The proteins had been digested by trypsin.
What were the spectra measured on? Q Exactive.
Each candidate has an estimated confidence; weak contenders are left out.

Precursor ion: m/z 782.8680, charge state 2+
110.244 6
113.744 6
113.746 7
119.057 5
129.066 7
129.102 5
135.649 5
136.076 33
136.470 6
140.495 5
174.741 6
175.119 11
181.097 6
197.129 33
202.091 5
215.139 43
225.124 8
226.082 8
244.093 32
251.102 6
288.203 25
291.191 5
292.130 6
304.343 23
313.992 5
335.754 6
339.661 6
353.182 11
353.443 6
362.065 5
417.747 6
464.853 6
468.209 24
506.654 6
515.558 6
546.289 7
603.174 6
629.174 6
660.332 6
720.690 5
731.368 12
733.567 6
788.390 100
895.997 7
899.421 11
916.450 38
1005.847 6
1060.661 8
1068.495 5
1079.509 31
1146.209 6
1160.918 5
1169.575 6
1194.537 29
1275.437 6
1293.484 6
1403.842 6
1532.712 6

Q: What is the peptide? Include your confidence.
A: ELQDYQGANEEIR - 99%

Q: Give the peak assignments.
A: {"129.066": "internal-GA", "136.076": "imm(Y)", "175.119": "y1", "215.139": "a2", "225.124": "b2-H2O", "244.093": "internal-QD", "288.203": "y2", "292.130": "internal-YQ", "353.182": "b3-H2O", "468.209": "b4-H2O", "546.289": "y4", "660.332": "y5", "731.368": "y6", "788.390": "y7", "899.421": "y8-NH3", "916.450": "y8", "1079.509": "y9", "1194.537": "y10"}